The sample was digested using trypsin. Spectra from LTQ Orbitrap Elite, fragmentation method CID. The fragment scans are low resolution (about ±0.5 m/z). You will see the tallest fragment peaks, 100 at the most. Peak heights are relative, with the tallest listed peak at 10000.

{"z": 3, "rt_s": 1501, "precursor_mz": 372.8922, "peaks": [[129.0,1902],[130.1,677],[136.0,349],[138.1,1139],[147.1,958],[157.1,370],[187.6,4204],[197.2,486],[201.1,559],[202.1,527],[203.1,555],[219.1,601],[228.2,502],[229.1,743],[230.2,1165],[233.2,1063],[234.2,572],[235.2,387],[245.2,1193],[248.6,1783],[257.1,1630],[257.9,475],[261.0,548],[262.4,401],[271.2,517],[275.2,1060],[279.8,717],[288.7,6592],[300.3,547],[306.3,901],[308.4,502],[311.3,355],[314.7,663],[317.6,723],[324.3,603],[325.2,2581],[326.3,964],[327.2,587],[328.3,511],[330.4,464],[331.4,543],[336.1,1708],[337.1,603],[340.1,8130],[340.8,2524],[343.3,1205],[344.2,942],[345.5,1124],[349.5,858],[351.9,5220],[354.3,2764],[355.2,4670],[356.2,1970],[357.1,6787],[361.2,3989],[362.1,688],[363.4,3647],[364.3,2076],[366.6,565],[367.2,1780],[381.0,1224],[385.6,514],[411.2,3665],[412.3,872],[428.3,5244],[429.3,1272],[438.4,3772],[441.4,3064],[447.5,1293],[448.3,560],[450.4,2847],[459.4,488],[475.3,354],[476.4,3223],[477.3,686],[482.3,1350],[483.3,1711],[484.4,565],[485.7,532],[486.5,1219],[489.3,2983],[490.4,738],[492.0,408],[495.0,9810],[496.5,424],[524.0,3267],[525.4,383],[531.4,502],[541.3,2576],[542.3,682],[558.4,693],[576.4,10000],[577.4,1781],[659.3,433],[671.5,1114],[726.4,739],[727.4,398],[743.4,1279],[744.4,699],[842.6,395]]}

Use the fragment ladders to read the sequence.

Precursor m/z 372.8922 at 3+ works out to 1115.655 Da neutral mass.

y series from the C-terminal end, starting value H2O + H+ (19.018):
y1 147.1: +128.1 = K/Q
y2 275.2: +128.1 = K/Q
y4 489.3: +214.1 = a gap (could be D + V, or L/I + T, in either order)
y5 576.4: +87.1 = S
Last y -> MH+ (whole peptide): 540.3 = residues left unassigned

b ions in order from the N-terminus, measured from a proton (1.007):
b(n) 357.1: +356.1 = residues left unassigned
b(n) 428.3: +71.2 = A
b(n) 541.3: +113.0 = L/I
b(n) 743.4: +202.1 = a gap (could be A + M, or C + V, or D + S, or T + T, in either order)
b(n) 842.6: +99.2 = V
Step from the last b ion to MH+ less water: 256.1 = perhaps K/Q + K/Q

Across the two ladders, b 743.4 to the complement of y 489.3: 115.0 = D

So far the sequence reads (356.1 Da)ALSDV(K/Q)(K/Q), with masses in place of the unread parts. Read L as L or I.

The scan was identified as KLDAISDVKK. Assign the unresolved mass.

Gap 356.1 -> KLD (356.206)
Its calculated mass is 1115.655 Da, and the precursor gives 1115.655.

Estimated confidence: 99%
Peak assignments: 138.1 = y2^2+ | 147.1 = y1 | 187.6 = y3^2+ | 245.2 = y4^2+ | 271.2 = b5^2+ | 275.2 = y2 | 288.7 = y5^2+ | 314.7 = b6^2+ | 345.5 = y6^2+ | 357.1 = b3 | 363.4 = b7-H2O^2+ | 367.2 = precursor-H2O^3+ | 381.0 = y7^2+ | 411.2 = b4-NH3 | 412.3 = b4-NH3 13C | 428.3 = b4 | 429.3 = b4 13C | 438.4 = y8^2+ | 489.3 = y4 | 490.4 = y4 13C | 495.0 = y9^2+ | 541.3 = b5 | 542.3 = b5 13C | 576.4 = y5 | 577.4 = y5 13C | 743.4 = b7 | 744.4 = b7 13C | 842.6 = b8